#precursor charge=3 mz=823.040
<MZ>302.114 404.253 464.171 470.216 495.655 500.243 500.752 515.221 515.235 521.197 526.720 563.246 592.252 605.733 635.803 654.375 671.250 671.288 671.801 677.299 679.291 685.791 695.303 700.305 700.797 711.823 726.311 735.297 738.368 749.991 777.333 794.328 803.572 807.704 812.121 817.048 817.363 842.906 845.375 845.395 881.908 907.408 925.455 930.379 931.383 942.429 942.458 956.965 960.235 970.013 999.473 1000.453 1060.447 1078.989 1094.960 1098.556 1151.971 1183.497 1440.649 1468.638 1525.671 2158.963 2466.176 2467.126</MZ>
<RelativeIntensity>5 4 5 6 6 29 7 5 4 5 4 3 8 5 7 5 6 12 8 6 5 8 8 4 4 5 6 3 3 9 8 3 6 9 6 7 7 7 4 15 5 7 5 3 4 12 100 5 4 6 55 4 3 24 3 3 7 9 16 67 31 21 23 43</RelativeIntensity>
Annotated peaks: 404.253 y4; 845.395 y8; 942.458 y9; 999.473 y10; 500.243 y10(2+); 1098.556 y11; 956.965 y18(2+); 1078.989 y20(2+); 1183.497 b10; 592.252 b10(2+); 1468.638 b12; 1525.671 b13; 726.311 b12-NH3(2+); 1440.649 a12; 817.048 p-H2O(3+); 817.363 p-NH3(3+); 2467.126 p; 302.114 internal DW
Best candidate: YFEN[+0.9840]GKDVNDWVGPPNDN[+0.9840]GVTK
Match probability: 0.75
Not ruled out: YFEN[+0.9840]GKDVNDWVGPPN[+0.9840]DNGVTK [0.10]
The site of the modification is ambiguous.
Measured neutral mass: 2466.098 Da

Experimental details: Protease used: trypsin. Instrument: Q Exactive.